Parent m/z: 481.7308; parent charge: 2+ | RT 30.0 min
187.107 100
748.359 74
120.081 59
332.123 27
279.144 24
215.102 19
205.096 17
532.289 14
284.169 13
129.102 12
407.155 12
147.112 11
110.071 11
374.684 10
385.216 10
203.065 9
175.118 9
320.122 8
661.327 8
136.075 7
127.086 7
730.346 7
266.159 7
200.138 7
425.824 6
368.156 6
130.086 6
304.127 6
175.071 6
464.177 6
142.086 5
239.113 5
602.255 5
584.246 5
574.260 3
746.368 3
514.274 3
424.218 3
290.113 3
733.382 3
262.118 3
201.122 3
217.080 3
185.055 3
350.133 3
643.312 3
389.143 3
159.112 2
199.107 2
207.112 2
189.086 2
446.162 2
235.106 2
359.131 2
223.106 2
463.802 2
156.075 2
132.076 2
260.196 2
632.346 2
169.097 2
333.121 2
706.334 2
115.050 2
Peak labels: [(147.112, "y1 +K"), (284.169, "y2 +H"), (385.216, "y3 +T"), (532.289, "y4 +F"), (661.327, "y5 +E"), (748.359, "y6 +S"), (374.684, "y6++"), (424.218, "y7++ +V"), (215.102, "b2 +DV"), (129.102, "y1-H2O"), (130.086, "y1-NH3"), (266.159, "y2-H2O"), (514.274, "y4-H2O"), (643.312, "y5-H2O"), (730.346, "y6-H2O"), (187.107, "a2"), (189.086, "SE-CO internal"), (217.080, "SE internal"), (239.113, "TH internal"), (110.071, "imm. H"), (120.081, "imm. F")]
Proposed peptides:
#1 DVSEFTHK | secure, 99%
Error: -3.6 ppm; Intensity explained: 62%; Bonds covered: 7 of 7; Observed mass: 961.447 Da; Order taken from the database: none

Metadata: Species: Homo sapiens. The fragmentation method was HCD.